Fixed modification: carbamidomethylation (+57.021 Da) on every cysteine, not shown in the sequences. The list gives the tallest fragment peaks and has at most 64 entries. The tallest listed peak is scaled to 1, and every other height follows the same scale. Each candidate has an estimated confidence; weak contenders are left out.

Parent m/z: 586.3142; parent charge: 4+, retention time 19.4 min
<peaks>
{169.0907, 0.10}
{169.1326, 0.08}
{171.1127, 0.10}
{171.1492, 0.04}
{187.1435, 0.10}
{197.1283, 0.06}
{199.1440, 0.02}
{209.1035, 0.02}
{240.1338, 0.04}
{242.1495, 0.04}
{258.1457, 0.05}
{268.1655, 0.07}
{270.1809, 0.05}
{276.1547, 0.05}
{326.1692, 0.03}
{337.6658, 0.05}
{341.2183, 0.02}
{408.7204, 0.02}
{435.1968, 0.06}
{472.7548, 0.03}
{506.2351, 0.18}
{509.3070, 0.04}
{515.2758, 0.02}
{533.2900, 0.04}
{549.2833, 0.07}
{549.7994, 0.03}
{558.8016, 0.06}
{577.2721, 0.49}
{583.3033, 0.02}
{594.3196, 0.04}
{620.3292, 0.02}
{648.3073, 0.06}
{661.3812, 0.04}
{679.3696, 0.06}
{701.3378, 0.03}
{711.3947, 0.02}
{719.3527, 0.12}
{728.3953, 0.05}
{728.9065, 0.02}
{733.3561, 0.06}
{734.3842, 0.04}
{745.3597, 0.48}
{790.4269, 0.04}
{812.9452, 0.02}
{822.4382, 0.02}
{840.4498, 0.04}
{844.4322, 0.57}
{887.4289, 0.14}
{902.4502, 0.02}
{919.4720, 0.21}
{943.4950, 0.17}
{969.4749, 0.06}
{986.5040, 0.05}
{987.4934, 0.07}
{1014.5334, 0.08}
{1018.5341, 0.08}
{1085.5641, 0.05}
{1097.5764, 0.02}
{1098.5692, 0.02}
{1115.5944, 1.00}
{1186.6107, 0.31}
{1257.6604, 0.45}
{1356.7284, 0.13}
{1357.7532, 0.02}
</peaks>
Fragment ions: y9 1115.5944; b6 577.2721; y11 1257.6604; y10 1186.6107; y7 919.4720; internal-PAEHA 506.2351; y18-NH3²⁺ 943.4950; b10 887.4289; y12 1356.7284; b8 719.3527; internal-AV 171.1127; internal-PV-CO 169.1326; y8 1018.5341; internal-PAV 268.1655; b7 648.3073; internal-PV 197.1283; internal-PAEH 435.1968; b11 986.5040; y2 276.1547; y2-H2O 258.1457; internal-AVV 270.1809; y13²⁺ 728.3953; b12 1085.5641; y4 533.2900; b3 240.1338; internal-VAA 242.1495; internal-PAVVAA 509.3070; y6 790.4269; internal-VV-CO 171.1492; y5 661.3812; b8-H2O 701.3378; internal-PVE 326.1692; internal-PVEEK 583.3033; internal-VV 199.1440; b22²⁺ 1098.5692; y4-H2O 515.2758; y9-H2O 1097.5764; internal-HA 209.1035; y7-NH3 902.4502; internal-AVVA 341.2183; y11-H2O²⁺ 620.3292
Top hit: AAPAEHAAPAVVAAPVEEKKEEK
Confidence in the match: high
PTMs: none | Monoisotopic mass: 2341.2278 Da | Mass error: -0.0 ppm | Intensity explained: 69% | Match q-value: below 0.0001 | From protein: Uncharacterized protein (SMACR_03483, A0A8S8ZQJ9) | Order not fixed by the main ion series: A1-P3, A4-H6, P9-A10, K20-E21

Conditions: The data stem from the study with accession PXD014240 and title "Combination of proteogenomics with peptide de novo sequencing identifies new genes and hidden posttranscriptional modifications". The analysed material came from Sordaria macrospora. Enzymatic digestion was performed using trypsin.